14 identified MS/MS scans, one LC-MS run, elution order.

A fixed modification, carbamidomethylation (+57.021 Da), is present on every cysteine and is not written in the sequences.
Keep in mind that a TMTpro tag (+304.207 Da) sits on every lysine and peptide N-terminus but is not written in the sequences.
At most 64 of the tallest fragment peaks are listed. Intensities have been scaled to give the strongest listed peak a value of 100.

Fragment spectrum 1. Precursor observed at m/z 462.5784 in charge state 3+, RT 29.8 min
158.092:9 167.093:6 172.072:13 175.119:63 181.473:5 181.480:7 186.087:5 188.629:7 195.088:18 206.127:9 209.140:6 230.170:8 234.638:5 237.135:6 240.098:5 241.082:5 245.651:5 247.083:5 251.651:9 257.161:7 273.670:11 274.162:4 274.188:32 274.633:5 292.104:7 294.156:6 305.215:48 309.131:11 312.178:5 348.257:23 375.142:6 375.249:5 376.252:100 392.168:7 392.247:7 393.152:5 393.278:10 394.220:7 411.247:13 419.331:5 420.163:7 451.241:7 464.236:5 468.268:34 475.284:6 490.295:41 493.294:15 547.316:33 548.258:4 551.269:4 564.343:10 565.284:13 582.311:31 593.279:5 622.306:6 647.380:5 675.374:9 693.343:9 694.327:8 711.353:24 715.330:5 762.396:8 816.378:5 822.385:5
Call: ANGQENGHVR
Est. probability: 99%
Elemental formula: C50[13C]7H93N19[15N]2O19
Precursor mass error: +0.1 ppm
Order not shown by the fragments: none
Annotation: 158.092 (y1-NH3) | 167.093 (internal GH-CO) | 172.072 (internal NG) | 175.119 (y1) | 186.087 (internal GQ) | 195.088 (internal GH) | 206.127 (y3(2+)) | 209.140 (internal HV-CO) | 234.638 (y4(2+)) | 237.135 (internal HV) | 257.161 (y2-NH3) | 274.188 (y2) | 294.156 (internal GHV) | 305.215 (cleaved tag) | 309.131 (internal NGH) | 348.257 (a1) | 376.252 (b1) | 394.220 (y3-NH3) | 411.247 (y3) | 451.241 (y4-NH3) | 468.268 (y4) | 490.295 (b2) | 547.316 (b3) | 548.258 (b8-NH3(2+)) | 565.284 (y5-NH3) | 582.311 (y5) | 647.380 (a4) | 675.374 (b4) | 693.343 (y6-H2O) | 694.327 (y6-NH3) | 711.353 (y6) | 822.385 (y7-NH3)

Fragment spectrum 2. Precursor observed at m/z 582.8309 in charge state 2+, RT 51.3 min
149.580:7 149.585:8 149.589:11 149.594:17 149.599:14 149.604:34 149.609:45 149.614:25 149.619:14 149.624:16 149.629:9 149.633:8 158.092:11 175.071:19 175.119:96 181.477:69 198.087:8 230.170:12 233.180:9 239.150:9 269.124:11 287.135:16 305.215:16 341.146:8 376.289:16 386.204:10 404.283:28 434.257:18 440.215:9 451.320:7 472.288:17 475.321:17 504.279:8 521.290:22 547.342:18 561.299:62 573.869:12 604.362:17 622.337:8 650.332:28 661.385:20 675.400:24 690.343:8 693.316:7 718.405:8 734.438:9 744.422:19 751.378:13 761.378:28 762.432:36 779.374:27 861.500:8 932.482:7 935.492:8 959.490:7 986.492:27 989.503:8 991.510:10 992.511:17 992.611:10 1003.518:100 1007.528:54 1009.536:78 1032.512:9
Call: VAEGTVER
Est. probability: 99%
Elemental formula: C43[13C]7H86N12[15N]2O17
Precursor mass error: +0.1 ppm
Order not shown by the fragments: none
Annotation: 158.092 (y1-NH3) | 175.119 (y1) | 287.135 (y2-NH3) | 305.215 (cleaved tag) | 376.289 (a1) | 386.204 (y3-NH3) | 404.283 (b1) | 475.321 (b2) | 504.279 (y4) | 561.299 (y5) | 604.362 (b3) | 661.385 (b4) | 690.343 (y6) | 734.438 (a5) | 744.422 (b5-H2O) | 761.378 (y7) | 762.432 (b5) | 861.500 (b6)

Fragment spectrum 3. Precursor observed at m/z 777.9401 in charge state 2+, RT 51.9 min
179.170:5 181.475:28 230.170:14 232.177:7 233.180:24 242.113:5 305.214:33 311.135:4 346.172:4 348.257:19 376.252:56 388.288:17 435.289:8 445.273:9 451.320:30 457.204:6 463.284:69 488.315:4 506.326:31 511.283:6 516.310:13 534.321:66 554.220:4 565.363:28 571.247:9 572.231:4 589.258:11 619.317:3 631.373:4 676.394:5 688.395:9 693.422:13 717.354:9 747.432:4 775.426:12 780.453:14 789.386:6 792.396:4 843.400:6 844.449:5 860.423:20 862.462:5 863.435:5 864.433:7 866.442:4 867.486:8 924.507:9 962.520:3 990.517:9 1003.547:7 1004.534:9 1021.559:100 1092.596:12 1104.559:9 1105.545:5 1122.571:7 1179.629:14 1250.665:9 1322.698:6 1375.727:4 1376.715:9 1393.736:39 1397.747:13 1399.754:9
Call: ASAPGSSQNK
Est. probability: 99%
Elemental formula: C53[13C]14H113N15[15N]4O22
Precursor mass error: -0.1 ppm
Order not shown by the fragments: none
Annotation: 242.113 (internal PGS) | 305.214 (cleaved tag) | 348.257 (a1) | 376.252 (b1) | 435.289 (a2) | 445.273 (b2-H2O) | 451.320 (y1) | 457.204 (internal PGSSQ) | 463.284 (b2) | 506.326 (a3) | 511.283 (y7(2+)) | 516.310 (b3-H2O) | 534.321 (b3) | 565.363 (y2) | 571.247 (internal PGSSQN) | 631.373 (b4) | 676.394 (y3-NH3) | 688.395 (b5) | 693.422 (y3) | 747.432 (a6) | 775.426 (b6) | 780.453 (y4) | 844.449 (b7-H2O) | 862.462 (b7) | 867.486 (y5) | 924.507 (y6) | 962.520 (a8) | 990.517 (b8) | 1003.547 (y7-H2O) | 1004.534 (y7-NH3) | 1021.559 (y7) | 1092.596 (y8) | 1104.559 (b9) | 1179.629 (y9)

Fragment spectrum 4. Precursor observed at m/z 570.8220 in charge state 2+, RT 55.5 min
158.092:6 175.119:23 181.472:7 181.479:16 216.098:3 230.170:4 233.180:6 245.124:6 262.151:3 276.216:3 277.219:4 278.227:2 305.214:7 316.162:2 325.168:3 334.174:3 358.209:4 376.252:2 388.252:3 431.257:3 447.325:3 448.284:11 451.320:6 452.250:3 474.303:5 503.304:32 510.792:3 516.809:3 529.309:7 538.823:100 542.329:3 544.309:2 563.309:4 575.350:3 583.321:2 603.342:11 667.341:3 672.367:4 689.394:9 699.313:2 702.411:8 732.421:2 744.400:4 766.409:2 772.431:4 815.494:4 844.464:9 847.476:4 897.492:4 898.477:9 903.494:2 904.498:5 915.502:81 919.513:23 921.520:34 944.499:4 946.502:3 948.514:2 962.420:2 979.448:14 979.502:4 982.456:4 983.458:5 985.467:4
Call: M(ox)NTVLSR
Est. probability: 90%
Elemental formula: C41[13C]7H86N12[15N]2O15S
Precursor mass error: +0.1 ppm
Order not shown by the fragments: none
Annotation: 158.092 (y1-NH3) | 175.119 (y1) | 245.124 (y2-NH3) | 262.151 (y2) | 305.214 (cleaved tag) | 358.209 (y3-NH3) | 452.250 (b1) | 474.303 (y4) | 538.823 (precursor-CH4SO(2+)) | 575.350 (y5) | 603.342 (b3-CH4SO) | 667.341 (b3) | 672.367 (y6-NH3) | 689.394 (y6) | 702.411 (b4-CH4SO) | 766.409 (b4) | 815.494 (b5-CH4SO) | 948.514 (b6-H2O)

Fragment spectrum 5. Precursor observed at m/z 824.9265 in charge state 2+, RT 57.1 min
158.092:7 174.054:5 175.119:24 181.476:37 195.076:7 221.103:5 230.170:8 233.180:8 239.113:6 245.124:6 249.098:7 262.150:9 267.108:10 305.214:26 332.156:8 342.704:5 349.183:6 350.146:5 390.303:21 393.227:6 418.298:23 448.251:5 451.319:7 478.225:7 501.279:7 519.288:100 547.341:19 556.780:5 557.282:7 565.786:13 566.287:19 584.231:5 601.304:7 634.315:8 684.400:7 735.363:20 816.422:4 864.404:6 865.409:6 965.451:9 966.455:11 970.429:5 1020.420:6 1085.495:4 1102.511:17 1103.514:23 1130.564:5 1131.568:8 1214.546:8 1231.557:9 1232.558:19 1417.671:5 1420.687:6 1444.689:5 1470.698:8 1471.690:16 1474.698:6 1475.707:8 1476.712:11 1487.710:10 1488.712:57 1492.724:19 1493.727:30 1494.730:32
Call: IEHTETDAVSSR
Est. probability: 99%
Elemental formula: C62[13C]7H114N18[15N]2O26
Precursor mass error: -0.3 ppm
Order not shown by the fragments: none
Annotation: 158.092 (y1-NH3) | 175.119 (y1) | 221.103 (internal HT-H2O) | 239.113 (internal HT) | 245.124 (y2-NH3) | 249.098 (internal EH-H2O) | 262.150 (y2) | 267.108 (internal EH) | 305.214 (cleaved tag) | 332.156 (y3-NH3) | 349.183 (y3) | 390.303 (a1) | 418.298 (b1) | 448.251 (y4) | 501.279 (y5-H2O) | 519.288 (y5) | 547.341 (b2) | 556.780 (b7-H2O(2+)) | 557.282 (b7-H2O(2+) M+1) | 565.786 (b7(2+)) | 601.304 (b8(2+)) | 634.315 (y6) | 684.400 (b3) | 735.363 (y7) | 864.404 (y8) | 865.409 (y8 M+1) | 965.451 (y9) | 966.455 (y9 M+1) | 1085.495 (y10-NH3) | 1102.511 (y10) | 1103.514 (y10 M+1) | 1130.564 (b7) | 1231.557 (y11)

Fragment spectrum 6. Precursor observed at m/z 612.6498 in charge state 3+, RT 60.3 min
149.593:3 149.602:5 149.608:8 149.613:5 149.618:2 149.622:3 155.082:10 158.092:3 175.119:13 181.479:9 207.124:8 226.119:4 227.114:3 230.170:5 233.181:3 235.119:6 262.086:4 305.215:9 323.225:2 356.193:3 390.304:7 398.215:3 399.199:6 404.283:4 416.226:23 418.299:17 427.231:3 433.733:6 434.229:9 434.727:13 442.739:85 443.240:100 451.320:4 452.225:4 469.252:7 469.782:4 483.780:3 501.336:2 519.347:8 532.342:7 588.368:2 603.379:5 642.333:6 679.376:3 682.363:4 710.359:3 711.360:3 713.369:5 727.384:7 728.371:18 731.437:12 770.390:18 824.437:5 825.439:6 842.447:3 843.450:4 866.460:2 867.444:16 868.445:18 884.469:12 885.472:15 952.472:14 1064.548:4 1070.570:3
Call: LTCTGDPGASRPGSR
Est. probability: 90%
Elemental formula: C68[13C]7H127N23[15N]2O26S
Precursor mass error: -0.3 ppm
Order not shown by the fragments: T4-D6, P7-R11, P12-S14
Annotation: 155.082 (internal PG) | 158.092 (y1-NH3) | 175.119 (y1) | 226.119 (internal PGA) | 262.086 (internal TC) | 305.215 (cleaved tag) | 390.304 (a1) | 398.215 (y4-H2O) | 399.199 (y4-NH3) | 416.226 (y4) | 418.299 (b1) | 433.733 (y9-H2O(2+)) | 434.229 (y9-NH3(2+)) | 442.739 (y9(2+)) | 469.252 (internal PGASR) | 501.336 (b2-H2O) | 519.347 (b2) | 642.333 (y6-NH3) | 679.376 (b3) | 713.369 (y7-NH3) | 770.390 (y8-NH3) | 866.460 (y9-H2O) | 867.444 (y9-NH3) | 884.469 (y9) | 952.472 (b6)

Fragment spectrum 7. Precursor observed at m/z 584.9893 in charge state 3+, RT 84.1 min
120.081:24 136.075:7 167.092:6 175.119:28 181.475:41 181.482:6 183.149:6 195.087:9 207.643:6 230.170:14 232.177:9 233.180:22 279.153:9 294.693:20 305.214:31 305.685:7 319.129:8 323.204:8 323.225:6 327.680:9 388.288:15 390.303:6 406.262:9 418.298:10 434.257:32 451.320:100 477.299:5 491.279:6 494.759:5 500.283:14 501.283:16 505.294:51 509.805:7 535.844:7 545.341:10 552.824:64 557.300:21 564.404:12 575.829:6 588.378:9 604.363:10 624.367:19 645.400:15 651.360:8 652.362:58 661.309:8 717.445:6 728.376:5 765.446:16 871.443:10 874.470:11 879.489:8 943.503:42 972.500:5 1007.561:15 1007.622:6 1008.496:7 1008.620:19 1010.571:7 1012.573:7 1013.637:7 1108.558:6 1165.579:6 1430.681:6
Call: EAFLNGGDGHK
Est. probability: 99%
Elemental formula: C65[13C]14H123N17[15N]4O23
Precursor mass error: +0.5 ppm
Order not shown by the fragments: G6-D8
Annotation: 120.081 (immonium F) | 167.092 (internal GH-CO) | 195.087 (internal GH) | 294.693 (y2(2+)) | 305.214 (cleaved tag) | 323.204 (y3(2+)) | 406.262 (a1) | 434.257 (b1) | 451.320 (y1) | 477.299 (a2) | 494.759 (y7(2+)) | 505.294 (b2) | 588.378 (y2) | 624.367 (a3) | 645.400 (y3) | 652.362 (b3) | 765.446 (b4) | 874.470 (y6) | 879.489 (b5) | 1108.558 (b8) | 1165.579 (b9)

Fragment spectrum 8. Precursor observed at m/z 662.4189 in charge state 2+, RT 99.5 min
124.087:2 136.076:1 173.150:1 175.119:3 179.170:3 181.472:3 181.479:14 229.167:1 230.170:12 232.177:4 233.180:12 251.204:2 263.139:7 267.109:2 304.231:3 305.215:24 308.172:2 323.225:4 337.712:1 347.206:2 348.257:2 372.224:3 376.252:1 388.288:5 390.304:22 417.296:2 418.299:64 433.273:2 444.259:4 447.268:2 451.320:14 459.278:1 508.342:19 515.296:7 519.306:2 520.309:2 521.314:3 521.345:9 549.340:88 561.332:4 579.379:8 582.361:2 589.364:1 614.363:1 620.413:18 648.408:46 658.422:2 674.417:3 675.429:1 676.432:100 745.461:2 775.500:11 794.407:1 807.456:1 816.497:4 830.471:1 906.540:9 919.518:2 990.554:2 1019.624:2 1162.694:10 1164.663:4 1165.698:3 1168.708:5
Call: LMVPAGK
Est. probability: 99%
Elemental formula: C48[13C]14H108N10[15N]4O14S
Precursor mass error: -0.7 ppm
Order not shown by the fragments: none
Annotation: 305.215 (cleaved tag) | 390.304 (a1) | 418.299 (b1) | 451.320 (y1) | 508.342 (y2) | 521.345 (a2) | 549.340 (b2) | 579.379 (y3) | 620.413 (a3) | 648.408 (b3) | 658.422 (y4-H2O) | 676.432 (y4) | 745.461 (b4) | 775.500 (y5) | 816.497 (b5) | 906.540 (y6)

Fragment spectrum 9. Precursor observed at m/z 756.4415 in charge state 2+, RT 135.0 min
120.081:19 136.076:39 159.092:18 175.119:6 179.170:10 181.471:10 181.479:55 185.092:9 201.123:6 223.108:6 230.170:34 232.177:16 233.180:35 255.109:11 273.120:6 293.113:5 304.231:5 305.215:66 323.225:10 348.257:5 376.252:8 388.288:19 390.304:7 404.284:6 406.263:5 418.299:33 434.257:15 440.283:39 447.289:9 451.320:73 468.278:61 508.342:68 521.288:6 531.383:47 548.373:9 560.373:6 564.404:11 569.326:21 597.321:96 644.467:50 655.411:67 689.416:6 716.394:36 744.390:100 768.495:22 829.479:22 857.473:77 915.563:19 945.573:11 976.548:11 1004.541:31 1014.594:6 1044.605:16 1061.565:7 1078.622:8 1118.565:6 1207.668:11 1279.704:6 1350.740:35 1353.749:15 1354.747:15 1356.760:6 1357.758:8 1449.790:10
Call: YEFLFGK
Est. probability: 99%
Elemental formula: C62[13C]14H112N10[15N]4O17
Precursor mass error: +0.2 ppm
Order not shown by the fragments: none
Annotation: 120.081 (immonium F) | 136.076 (immonium Y) | 305.215 (cleaved tag) | 440.283 (a1) | 451.320 (y1) | 468.278 (b1) | 508.342 (y2) | 569.326 (a2) | 597.321 (b2) | 655.411 (y3) | 716.394 (a3) | 744.390 (b3) | 768.495 (y4) | 829.479 (a4) | 857.473 (b4) | 915.563 (y5) | 976.548 (a5) | 1004.541 (b5) | 1044.605 (y6) | 1061.565 (b6)

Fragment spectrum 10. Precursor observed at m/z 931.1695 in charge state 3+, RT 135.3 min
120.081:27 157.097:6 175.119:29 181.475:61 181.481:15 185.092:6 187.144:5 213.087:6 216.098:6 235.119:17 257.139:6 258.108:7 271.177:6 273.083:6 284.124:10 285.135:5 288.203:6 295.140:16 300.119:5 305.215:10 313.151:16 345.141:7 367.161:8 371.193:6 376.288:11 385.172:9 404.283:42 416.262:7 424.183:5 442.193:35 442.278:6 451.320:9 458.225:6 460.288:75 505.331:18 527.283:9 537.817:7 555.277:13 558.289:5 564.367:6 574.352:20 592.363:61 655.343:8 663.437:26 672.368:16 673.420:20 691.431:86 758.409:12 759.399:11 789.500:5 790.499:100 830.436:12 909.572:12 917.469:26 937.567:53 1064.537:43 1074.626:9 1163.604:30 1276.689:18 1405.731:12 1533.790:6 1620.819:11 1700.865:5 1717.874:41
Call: VTSVVFHPSQELVFSASPDATIR
Est. probability: 99%
Elemental formula: C120[13C]7H200N30[15N]2O38
Precursor mass error: -0.4 ppm
Order not shown by the fragments: P18-D19, A20-T21
Annotation: 120.081 (immonium F) | 157.097 (internal PS-CO) | 175.119 (y1) | 185.092 (internal PS) | 213.087 (internal PD) | 216.098 (internal SQ) | 235.119 (internal HP) | 257.139 (internal FH-CO) | 258.108 (internal QE) | 271.177 (y2-NH3) | 284.124 (internal PDA) | 285.135 (internal FH) | 288.203 (y2) | 295.140 (internal PSQ-H2O) | 300.119 (internal SPD) | 305.215 (cleaved tag) | 313.151 (internal PSQ) | 345.141 (internal SQE) | 371.193 (internal QEL) | 376.288 (a1) | 385.172 (internal PDAT) | 404.283 (b1) | 442.193 (internal PSQE) | 442.278 (y4-H2O) | 458.225 (internal SQEL) | 460.288 (y4) | 505.331 (b2) | 537.817 (b7(2+)) | 555.277 (internal PSQEL) | 558.289 (y5-NH3) | 564.367 (a3) | 574.352 (b3-H2O) | 592.363 (b3) | 655.343 (y6-NH3) | 663.437 (a4) | 672.368 (y6) | 673.420 (b4-H2O) | 691.431 (b4) | 758.409 (b11(2+)) | 759.399 (y7) | 790.499 (b5) | 830.436 (y8) | 909.572 (a6) | 917.469 (y9) | 937.567 (b6) | 1064.537 (y10) | 1074.626 (b7) | 1163.604 (y11) | 1276.689 (y12) | 1405.731 (y13) | 1533.790 (y14) | 1620.819 (y15) | 1717.874 (y16)

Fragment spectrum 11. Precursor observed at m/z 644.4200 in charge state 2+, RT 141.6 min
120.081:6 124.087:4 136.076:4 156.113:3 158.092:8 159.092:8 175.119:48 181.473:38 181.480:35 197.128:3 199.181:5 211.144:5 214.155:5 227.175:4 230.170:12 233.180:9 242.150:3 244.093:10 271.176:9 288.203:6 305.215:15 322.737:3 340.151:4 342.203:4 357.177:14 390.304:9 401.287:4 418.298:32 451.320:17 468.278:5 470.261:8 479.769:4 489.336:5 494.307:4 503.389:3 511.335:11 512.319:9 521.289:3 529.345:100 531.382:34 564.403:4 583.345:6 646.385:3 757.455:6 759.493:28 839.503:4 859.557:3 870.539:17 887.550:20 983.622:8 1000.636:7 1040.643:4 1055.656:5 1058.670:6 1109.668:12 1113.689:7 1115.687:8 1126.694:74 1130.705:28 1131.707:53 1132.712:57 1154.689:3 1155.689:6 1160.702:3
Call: LLIDQLIR
Est. probability: 99%
Elemental formula: C53[13C]7H107N13[15N]2O15
Precursor mass error: +0.6 ppm
Order not shown by the fragments: I3-D4
Annotation: 158.092 (y1-NH3) | 175.119 (y1) | 271.176 (y2-NH3) | 288.203 (y2) | 305.215 (cleaved tag) | 342.203 (internal LID) | 357.177 (internal IDQ) | 390.304 (a1) | 401.287 (y3) | 418.298 (b1) | 470.261 (internal LIDQ) | 503.389 (a2) | 511.335 (y4-H2O) | 512.319 (y4-NH3) | 529.345 (y4) | 531.382 (b2) | 757.455 (y6) | 759.493 (b4) | 859.557 (a5) | 870.539 (y7) | 887.550 (b5) | 1000.636 (b6)

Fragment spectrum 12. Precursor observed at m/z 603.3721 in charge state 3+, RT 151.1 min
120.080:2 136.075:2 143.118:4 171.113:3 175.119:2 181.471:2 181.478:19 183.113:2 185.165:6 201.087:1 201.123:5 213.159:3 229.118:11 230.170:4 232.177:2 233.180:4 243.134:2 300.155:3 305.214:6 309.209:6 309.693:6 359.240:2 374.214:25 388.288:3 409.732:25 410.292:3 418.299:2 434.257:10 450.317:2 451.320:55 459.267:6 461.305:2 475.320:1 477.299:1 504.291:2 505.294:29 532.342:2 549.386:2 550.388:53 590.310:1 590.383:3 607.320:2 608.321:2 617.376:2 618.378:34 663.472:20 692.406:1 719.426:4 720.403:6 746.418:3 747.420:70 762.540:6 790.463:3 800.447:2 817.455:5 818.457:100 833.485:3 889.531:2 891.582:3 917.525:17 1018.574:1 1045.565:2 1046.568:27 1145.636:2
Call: EALEAVEVLVK
Est. probability: 99%
Elemental formula: C70[13C]14H144N14[15N]4O24
Precursor mass error: -0.4 ppm
Order not shown by the fragments: none
Annotation: 143.118 (internal AV-CO) | 171.113 (internal AV) | 185.165 (internal VL-CO) | 201.087 (internal EA) | 201.123 (internal VE-CO) | 213.159 (internal VL) | 229.118 (internal VE) | 243.134 (internal LE) | 300.155 (internal EAV) | 305.214 (cleaved tag) | 434.257 (b1) | 451.320 (y1) | 477.299 (a2) | 505.294 (b2) | 550.388 (y2) | 590.383 (a3) | 618.378 (b3) | 663.472 (y3) | 719.426 (a4) | 747.420 (b4) | 762.540 (y4) | 790.463 (a5) | 800.447 (b5-H2O) | 818.457 (b5) | 889.531 (a6) | 891.582 (y5) | 917.525 (b6) | 1018.574 (a7) | 1046.568 (b7) | 1145.636 (b8)

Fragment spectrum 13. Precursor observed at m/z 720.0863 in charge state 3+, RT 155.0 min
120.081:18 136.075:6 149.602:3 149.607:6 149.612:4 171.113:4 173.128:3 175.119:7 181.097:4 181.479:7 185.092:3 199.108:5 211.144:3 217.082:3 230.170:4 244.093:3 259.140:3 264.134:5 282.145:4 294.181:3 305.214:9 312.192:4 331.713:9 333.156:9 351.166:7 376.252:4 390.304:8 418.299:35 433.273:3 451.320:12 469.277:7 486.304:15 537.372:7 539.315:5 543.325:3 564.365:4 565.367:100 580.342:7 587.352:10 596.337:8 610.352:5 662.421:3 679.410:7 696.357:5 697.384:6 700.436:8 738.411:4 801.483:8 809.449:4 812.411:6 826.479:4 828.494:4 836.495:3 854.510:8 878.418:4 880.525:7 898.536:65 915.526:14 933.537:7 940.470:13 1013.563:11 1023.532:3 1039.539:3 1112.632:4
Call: LFPPSSLVDPTLTPLTR
Est. probability: 99%
Elemental formula: C94[13C]7H165N21[15N]2O28
Precursor mass error: +0.0 ppm
Order not shown by the fragments: P4-S6, P14-T16
Annotation: 120.081 (immonium F) | 171.113 (internal PT-CO) | 175.119 (y1) | 181.097 (internal PT-H2O) | 185.092 (internal PS) | 199.108 (internal PT) | 211.144 (internal PL) | 259.140 (y2-NH3) | 264.134 (internal PPS-H2O) | 282.145 (internal PPS) | 294.181 (y5(2+)) | 305.214 (cleaved tag) | 312.192 (internal PTL) | 390.304 (a1) | 418.299 (b1) | 469.277 (y4-NH3) | 486.304 (y4) | 537.372 (a2) | 565.367 (b2) | 587.352 (y5) | 662.421 (b3) | 700.436 (y6) | 801.483 (y7) | 828.494 (b5-H2O) | 880.525 (y8-H2O) | 898.536 (y8) | 915.526 (b6-H2O) | 933.537 (b6) | 1013.563 (y9) | 1112.632 (y10)

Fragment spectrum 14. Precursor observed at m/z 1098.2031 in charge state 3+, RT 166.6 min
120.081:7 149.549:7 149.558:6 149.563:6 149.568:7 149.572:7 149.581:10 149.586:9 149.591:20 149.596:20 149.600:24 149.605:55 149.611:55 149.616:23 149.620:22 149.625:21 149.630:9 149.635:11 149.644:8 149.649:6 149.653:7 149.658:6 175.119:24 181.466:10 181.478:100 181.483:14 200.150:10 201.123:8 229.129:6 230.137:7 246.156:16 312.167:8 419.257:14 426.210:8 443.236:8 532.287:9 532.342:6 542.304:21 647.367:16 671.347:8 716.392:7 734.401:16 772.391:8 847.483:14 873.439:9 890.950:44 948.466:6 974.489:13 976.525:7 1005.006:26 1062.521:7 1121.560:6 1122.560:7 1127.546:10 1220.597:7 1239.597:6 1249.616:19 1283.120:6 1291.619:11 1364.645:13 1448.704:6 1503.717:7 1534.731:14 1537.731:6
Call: NLDSLEEDLDFLRDQFTTTEVNM(ox)AR
Est. probability: 90%
Elemental formula: C134[13C]7H223N35[15N]2O51S
Precursor mass error: -0.5 ppm
Order not shown by the fragments: E7-D8, L9-D10, F11-M23
Annotation: 120.081 (immonium F) | 175.119 (y1) | 229.129 (y2-NH3) | 246.156 (y2) | 419.257 (b1) | 443.236 (y4-CH4SO) | 532.342 (b2) | 542.304 (y5-CH4SO) | 647.367 (b3) | 671.347 (y6-CH4SO) | 716.392 (b4-H2O) | 734.401 (b4) | 772.391 (y7-CH4SO) | 847.483 (b5) | 873.439 (y8-CH4SO) | 974.489 (y9-CH4SO) | 976.525 (b6) | 1121.560 (y10-CH4SO) | 1122.560 (y10-CH4SO M+1) | 1220.597 (b8) | 1249.616 (y11-CH4SO) | 1364.645 (y12-CH4SO) | 1448.704 (b10)

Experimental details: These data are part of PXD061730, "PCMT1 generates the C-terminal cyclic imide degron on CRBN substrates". The study covers Homo sapiens and Mus musculus. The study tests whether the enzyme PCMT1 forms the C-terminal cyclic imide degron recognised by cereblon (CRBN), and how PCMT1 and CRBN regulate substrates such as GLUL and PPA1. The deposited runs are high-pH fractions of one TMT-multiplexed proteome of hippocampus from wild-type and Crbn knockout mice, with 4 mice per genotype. Sample conditions: run type: fraction series; material: hippocampus; tmt channels: wild type and Crbn knockout mice (4 each); fraction: 7. Protein cleavage by trypsin. Measured on Orbitrap Eclipse (HCD).